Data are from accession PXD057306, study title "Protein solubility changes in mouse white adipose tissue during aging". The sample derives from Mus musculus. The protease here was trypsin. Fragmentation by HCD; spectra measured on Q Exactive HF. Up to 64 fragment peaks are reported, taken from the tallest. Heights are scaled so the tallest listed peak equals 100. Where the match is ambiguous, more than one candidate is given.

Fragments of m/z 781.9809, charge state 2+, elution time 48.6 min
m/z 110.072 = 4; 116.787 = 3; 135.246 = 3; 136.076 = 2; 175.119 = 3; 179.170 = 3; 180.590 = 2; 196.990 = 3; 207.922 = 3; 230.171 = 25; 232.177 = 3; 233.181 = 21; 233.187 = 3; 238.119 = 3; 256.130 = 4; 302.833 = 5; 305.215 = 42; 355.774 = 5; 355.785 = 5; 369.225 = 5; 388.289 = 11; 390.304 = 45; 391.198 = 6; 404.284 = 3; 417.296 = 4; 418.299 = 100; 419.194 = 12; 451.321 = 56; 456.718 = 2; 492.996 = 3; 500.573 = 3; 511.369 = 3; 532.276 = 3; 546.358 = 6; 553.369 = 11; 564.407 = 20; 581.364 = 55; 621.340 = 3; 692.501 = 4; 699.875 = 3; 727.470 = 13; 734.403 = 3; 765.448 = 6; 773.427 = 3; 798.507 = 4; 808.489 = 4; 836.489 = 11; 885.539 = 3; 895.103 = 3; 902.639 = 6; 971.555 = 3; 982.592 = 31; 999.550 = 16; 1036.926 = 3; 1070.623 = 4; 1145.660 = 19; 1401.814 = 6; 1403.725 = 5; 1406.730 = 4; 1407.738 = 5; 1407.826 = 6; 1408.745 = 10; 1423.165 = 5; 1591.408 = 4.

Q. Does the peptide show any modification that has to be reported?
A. Yes. To report: a TMTpro tag on the N-terminus and a TMTpro tag on K8.

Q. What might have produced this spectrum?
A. [TMTpro]-IYPSAYIK[TMTpro], almost certain, 99%

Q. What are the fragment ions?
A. y1 = 451.321, y2 = 564.407, y3 = 727.470, y4 = 798.507, y5 = 885.539, y6 = 982.592, y7 = 1145.660, b1 = 418.299, b2 = 581.364, b4 = 765.448, b5 = 836.489, b6 = 999.550, a1 = 390.304, a2 = 553.369, a5 = 808.489, a6 = 971.555, internal-PSA-H2O = 238.119, internal-PSA = 256.130, internal-YPSA = 419.194, internal-PSAYI = 532.276, Imm-Y = 136.076, cleaved tag = 305.215